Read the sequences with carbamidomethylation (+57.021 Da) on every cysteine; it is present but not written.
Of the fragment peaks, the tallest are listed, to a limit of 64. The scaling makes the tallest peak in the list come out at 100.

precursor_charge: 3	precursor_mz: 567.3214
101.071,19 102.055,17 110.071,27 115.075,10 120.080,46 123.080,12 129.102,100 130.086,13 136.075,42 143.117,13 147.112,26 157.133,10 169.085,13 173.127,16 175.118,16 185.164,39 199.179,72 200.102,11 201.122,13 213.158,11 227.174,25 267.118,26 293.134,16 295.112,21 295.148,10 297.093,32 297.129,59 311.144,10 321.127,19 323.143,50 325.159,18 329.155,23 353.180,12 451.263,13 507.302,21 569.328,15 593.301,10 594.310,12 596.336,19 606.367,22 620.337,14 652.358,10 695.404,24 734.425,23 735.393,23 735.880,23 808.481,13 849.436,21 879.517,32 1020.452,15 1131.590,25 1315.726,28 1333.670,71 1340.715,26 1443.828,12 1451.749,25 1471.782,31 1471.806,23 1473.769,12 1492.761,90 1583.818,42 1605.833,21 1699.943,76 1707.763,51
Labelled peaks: no ion series assigned
Top hit: unassigned
Precursor neutral mass: 1698.942 Da

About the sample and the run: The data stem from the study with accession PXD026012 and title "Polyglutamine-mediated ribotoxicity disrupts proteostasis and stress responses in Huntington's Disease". Species in the dataset: Homo sapiens and Mus musculus. The sample: method: HCD, Orbitrap MS/MS peak list (MaxQuant). Protein cleavage by trypsin. Processing: isotope clusters collapsed and converted to charge 1; other peaks left as measured.